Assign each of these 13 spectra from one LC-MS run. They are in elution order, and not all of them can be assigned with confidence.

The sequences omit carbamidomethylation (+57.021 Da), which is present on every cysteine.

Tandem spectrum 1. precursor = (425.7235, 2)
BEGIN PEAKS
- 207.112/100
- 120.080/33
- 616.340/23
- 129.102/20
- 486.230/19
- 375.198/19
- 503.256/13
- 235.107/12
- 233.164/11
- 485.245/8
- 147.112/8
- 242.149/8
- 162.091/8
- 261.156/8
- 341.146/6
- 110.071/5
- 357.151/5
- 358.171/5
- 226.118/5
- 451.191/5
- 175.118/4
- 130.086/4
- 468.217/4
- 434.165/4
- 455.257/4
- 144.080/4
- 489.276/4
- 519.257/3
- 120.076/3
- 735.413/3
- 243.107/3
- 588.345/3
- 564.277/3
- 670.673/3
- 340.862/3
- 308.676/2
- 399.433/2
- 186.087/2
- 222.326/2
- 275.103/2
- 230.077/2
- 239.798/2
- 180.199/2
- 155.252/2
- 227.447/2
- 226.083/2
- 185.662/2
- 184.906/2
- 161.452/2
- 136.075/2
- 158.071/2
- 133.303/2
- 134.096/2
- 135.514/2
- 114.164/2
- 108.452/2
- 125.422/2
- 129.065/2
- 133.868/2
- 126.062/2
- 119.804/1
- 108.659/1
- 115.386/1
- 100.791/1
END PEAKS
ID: SFIQNNK
Match probability: 0.85
Not ruled out: something else, 0.15
Identified fragments:
207.112: a2
120.080: immonium F
616.340: y5
129.102: y1-H2O
486.230: y4-NH3
375.198: y3
503.256: y4
235.107: b2
485.245: y4-H2O
147.112: y1
242.149: int IQ
261.156: y2
357.151: int QNN
358.171: y3-NH3
130.086: y1-NH3
243.107: int QN
308.676: y5 2+

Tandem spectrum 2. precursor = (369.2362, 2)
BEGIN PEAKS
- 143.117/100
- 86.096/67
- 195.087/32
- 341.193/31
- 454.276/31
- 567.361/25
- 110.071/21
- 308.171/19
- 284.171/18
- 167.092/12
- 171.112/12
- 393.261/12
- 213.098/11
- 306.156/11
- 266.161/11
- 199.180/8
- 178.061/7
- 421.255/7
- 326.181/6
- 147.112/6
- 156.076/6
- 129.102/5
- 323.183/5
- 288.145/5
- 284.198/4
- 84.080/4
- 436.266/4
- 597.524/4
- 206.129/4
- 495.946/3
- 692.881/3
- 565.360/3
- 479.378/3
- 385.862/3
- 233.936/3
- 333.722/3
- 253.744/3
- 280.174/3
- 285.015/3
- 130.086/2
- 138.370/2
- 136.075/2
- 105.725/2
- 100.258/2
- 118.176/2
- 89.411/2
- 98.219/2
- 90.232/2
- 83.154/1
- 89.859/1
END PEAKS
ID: GIIIGHK
Match probability: 0.85
Not ruled out: something else, 0.15
Identified fragments:
143.117: a2
86.096: immonium L/I
195.087: int GH
341.193: y3
454.276: y4
567.361: y5
110.071: immonium H
308.171: int IGH
284.171: y2
167.092: int GH-CO
171.112: b2
266.161: y2-H2O
421.255: int IIGH
147.112: y1
129.102: y1-H2O
323.183: y3-H2O
284.198: b3
84.080: immonium K-NH3
436.266: y4-H2O
130.086: y1-NH3

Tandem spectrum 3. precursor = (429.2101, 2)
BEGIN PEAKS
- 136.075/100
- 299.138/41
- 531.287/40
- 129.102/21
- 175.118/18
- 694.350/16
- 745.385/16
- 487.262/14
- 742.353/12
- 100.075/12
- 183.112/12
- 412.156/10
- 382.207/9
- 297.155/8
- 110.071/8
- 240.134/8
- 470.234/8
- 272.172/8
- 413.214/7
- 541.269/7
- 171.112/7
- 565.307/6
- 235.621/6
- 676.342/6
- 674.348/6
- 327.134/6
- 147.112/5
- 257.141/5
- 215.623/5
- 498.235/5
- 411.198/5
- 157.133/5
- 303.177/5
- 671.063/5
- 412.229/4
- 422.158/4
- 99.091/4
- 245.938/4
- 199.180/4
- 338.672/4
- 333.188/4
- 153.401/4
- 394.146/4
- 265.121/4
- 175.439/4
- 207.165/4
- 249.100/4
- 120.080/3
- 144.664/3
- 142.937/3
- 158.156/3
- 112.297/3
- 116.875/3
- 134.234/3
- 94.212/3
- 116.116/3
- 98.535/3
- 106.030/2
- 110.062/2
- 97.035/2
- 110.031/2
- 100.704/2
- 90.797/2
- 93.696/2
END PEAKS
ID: YYTPTGR
Match probability: 0.80
Not ruled out: something else, 0.20
Identified fragments:
136.075: immonium Y
299.138: a2
531.287: y5
175.118: y1
694.350: y6
413.214: y4-NH3
676.342: y6-H2O
327.134: b2
257.141: y5-H2O 2+
215.623: y4 2+
412.229: y4-H2O
338.672: y6-H2O 2+
333.188: y3

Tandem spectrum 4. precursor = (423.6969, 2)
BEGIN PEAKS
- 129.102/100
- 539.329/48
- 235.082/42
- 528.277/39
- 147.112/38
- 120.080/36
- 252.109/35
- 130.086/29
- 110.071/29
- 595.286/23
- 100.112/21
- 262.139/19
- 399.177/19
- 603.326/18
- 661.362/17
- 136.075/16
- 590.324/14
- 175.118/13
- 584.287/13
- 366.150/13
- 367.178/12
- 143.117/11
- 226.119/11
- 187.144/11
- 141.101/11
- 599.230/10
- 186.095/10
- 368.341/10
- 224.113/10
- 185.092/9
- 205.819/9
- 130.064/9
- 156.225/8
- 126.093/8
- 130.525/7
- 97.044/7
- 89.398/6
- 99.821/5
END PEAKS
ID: no confident match

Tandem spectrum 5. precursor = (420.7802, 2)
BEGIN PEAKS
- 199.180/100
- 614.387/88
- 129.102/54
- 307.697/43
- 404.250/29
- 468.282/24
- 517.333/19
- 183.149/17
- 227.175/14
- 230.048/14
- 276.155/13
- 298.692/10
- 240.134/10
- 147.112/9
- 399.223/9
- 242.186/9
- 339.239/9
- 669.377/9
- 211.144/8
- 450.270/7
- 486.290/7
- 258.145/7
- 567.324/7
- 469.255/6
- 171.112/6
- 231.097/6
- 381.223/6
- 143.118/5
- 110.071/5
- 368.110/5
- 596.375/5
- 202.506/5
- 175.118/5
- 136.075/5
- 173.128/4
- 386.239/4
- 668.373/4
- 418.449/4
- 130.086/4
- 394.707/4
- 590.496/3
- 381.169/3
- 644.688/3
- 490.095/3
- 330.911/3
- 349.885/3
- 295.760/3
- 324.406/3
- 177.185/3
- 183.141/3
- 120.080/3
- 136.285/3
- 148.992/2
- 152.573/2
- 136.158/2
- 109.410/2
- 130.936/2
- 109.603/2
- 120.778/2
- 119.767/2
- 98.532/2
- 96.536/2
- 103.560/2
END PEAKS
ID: LIPLKEK
Match probability: 0.90
Not ruled out: n/a
Identified fragments:
199.180: a2
614.387: y5
129.102: y1-H2O
307.697: y5 2+
404.250: y3
468.282: int PLKE
517.333: y4
183.149: int IP-CO
227.175: b2
276.155: y2
298.692: y5-H2O 2+
147.112: y1
242.186: int LK
339.239: int PLK
211.144: int IP
258.145: y2-H2O
596.375: y5-H2O
386.239: y3-H2O
130.086: y1-NH3

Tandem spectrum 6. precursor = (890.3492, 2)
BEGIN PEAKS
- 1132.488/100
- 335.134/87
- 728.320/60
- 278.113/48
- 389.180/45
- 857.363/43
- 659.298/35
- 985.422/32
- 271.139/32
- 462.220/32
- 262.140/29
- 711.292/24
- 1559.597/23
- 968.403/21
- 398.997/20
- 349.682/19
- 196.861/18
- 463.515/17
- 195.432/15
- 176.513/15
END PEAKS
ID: not identified

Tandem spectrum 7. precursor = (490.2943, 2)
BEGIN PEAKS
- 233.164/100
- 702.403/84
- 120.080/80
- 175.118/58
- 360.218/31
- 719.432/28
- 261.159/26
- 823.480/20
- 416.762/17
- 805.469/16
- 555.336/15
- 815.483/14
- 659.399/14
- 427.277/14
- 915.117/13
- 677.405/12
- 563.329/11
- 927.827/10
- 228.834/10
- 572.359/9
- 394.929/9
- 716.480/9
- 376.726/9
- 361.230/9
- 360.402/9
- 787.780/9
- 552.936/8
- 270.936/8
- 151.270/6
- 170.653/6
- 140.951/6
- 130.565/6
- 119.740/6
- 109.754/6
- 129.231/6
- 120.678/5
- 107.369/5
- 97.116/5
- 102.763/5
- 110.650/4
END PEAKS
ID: FIFQIRR
Match probability: 0.75
Not ruled out: something else, 0.25
Identified fragments:
233.164: a2
702.403: y5-NH3
120.080: immonium F
175.118: y1
360.218: y5 2+
719.432: y5
261.159: b2
416.762: y6 2+
805.469: b6
555.336: y4-NH3
815.483: y6-NH3
427.277: y3-NH3
572.359: y4

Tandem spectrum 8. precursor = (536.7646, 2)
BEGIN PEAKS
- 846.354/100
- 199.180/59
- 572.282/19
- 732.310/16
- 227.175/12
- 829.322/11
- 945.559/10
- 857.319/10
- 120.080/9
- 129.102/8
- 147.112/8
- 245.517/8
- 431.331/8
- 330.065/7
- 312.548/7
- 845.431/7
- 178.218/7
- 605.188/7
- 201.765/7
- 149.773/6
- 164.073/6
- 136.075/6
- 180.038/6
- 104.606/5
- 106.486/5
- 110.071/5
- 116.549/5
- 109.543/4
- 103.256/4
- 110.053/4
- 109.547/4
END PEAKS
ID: LINCYFSR
Match probability: 0.75
Not ruled out: something else, 0.25
Identified fragments:
846.354: y6
199.180: a2
572.282: y4
732.310: y5
227.175: b2
829.322: y6-NH3
120.080: immonium F
136.075: immonium Y

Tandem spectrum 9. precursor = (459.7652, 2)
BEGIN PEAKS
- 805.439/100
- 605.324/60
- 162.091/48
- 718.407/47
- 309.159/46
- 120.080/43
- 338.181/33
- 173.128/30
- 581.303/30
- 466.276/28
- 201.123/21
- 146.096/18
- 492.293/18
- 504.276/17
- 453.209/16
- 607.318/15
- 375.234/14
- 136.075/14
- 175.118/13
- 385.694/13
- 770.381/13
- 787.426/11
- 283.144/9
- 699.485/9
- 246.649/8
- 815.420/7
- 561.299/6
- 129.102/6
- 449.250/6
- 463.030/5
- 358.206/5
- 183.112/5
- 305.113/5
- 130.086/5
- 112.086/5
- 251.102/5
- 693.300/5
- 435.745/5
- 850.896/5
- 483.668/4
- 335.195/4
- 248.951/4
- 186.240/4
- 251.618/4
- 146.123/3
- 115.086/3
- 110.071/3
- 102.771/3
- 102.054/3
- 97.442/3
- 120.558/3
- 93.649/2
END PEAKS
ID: ISLTEISR
Match probability: 0.55
Not ruled out: ISLTESLR, 0.40
The fragments do not clearly separate these candidates.
Identified fragments under the best match:
805.439: y7
605.324: y5
718.407: y6
173.128: a2
201.123: b2
504.276: y4
375.234: y3
175.118: y1
787.426: y7-H2O
358.206: y3-NH3
183.112: b2-H2O
112.086: immonium R-NH3
102.054: immonium E

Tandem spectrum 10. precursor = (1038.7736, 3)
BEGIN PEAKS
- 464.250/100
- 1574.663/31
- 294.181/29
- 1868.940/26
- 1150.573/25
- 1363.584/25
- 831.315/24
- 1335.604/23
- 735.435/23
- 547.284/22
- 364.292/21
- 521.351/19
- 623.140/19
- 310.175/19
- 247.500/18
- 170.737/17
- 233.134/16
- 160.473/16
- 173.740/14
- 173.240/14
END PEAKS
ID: no peptide assigned

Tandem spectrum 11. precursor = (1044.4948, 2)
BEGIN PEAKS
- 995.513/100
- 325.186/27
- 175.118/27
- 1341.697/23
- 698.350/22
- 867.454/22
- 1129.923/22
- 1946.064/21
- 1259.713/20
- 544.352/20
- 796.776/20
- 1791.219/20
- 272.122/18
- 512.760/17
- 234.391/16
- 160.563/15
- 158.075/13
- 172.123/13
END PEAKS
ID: unassigned

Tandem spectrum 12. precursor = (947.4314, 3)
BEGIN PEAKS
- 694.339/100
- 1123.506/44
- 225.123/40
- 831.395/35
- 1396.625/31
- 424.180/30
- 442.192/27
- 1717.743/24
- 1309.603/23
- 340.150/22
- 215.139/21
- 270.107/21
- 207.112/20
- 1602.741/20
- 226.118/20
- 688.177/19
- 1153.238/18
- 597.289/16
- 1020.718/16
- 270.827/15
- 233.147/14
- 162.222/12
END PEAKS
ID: no reliable match

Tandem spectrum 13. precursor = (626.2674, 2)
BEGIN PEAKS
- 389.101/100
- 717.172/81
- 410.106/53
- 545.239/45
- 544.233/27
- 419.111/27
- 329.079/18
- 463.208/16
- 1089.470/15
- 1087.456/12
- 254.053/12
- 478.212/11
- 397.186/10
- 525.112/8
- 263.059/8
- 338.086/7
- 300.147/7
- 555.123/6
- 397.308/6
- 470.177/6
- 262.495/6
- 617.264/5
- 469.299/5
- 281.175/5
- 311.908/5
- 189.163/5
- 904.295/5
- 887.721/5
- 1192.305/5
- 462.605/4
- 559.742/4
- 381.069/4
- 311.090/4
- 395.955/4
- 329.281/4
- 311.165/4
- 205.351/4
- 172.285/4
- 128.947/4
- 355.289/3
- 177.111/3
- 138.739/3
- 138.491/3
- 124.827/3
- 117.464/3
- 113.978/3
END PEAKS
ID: none found

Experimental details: Sampled organism(s): Flavobacterium johnsoniae UW101. Experimental condition: strain: UW101; extract: SDS-PAGE gel bands, trypsin digest. The protease here was trypsin. The spectra were recorded on Orbitrap Fusion Lumos.